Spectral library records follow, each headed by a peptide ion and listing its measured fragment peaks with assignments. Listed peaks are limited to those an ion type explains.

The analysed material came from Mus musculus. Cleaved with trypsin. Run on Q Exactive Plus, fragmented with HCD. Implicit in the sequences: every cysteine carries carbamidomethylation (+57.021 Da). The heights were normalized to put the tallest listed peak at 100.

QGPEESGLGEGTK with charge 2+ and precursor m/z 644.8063
101.071 15 a(1)
102.055 7 imm E
129.102 43 y(1)-H2O
130.086 25 y(1)-NH3
147.112 56 y(1)
159.076 7 int. GT
168.077 30 b(2)-H2O
169.060 12 b(2)-NH3
186.087 16 b(2)
199.107 16 int. PE-CO
227.102 70 int. PE
248.160 22 y(2)
258.144 19 int. SGL
266.112 34 b(3)-NH3
305.181 37 y(3)
338.132 29 int. PEE-H2O
356.144 32 int. PEE
394.171 12 b(4)-H2O
395.155 35 b(4)-NH3
434.222 6 y(4)
491.245 43 y(5)
524.198 12 b(5)-NH3
543.257 6 y(11)-H2O^2
552.264 14 y(11)^2
604.327 20 y(6)
635.796 50 prec-H2O^2
661.349 51 y(7)
730.364 13 y(8)-H2O
748.381 100 y(8)
780.349 6 b(8)-H2O
859.417 19 y(9)-H2O
877.423 51 y(9)
966.406 13 b(10)-H2O
1006.461 26 y(10)
1103.510 30 y(11)
Certainty: very high, 99%

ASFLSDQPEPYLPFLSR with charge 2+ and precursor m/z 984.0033
136.075 6 imm Y
175.119 14 y(1)
199.107 3 int. PE-CO
201.122 4 int. LS
211.143 3 int. LP
227.102 6 int. PE
235.107 4 int. SF
261.123 4 int. PY
262.150 5 y(2)
288.134 42 b(3)-H2O
306.144 19 b(3)
348.192 4 int. SFL
374.206 4 int. PYL
391.233 5 a(4)
419.228 13 b(4)
506.259 4 b(5)
619.353 52 y(5)
992.548 49 y(8)
1121.583 7 y(9)
1218.653 100 y(10)
1329.690 7 y(11)-NH3
1346.700 12 y(11)
1461.734 7 y(12)
1548.761 18 y(13)
Certainty: very high, 99%

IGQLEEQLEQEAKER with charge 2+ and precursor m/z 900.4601
171.113 10 b(2)
175.119 34 y(1)
186.087 21 int. GQ
225.123 6 int. LE-H2O
242.149 8 int. QL
243.134 11 int. LE
258.145 3 int. KE
271.177 10 a(3)
299.171 100 b(3)
304.161 32 y(2)
371.192 6 int. QLE
372.177 4 int. LEE
384.259 10 a(4)
412.253 13 b(4)
428.213 15 int. GQLE
432.257 18 y(3)
500.238 7 int. QLEE
503.293 26 y(4)
541.300 9 b(5)
632.335 22 y(5)
670.342 7 b(6)
694.840 4 y(11)^2
743.371 6 y(6)-NH3
751.377 11 y(12)^2
760.395 30 y(6)
798.400 14 b(7)
806.899 6 y(13)-NH3^2
807.401 7 y(13)-NH3^2 isotope
843.916 13 y(14)^2
872.416 3 y(7)-NH3
889.436 62 y(7)
891.451 10 prec-H2O^2
891.957 12 prec-H2O^2 isotope
1002.519 57 y(8)
1112.575 8 y(9)-H2O
1130.579 42 y(9)
1242.603 11 y(10)-NH3
1259.623 72 y(10)
1370.659 7 y(11)-H2O
1371.658 9 y(11)-H2O isotope
1388.665 69 y(11)
1484.714 5 y(12)-NH3
1501.748 26 y(12)
Certainty: very high, 99%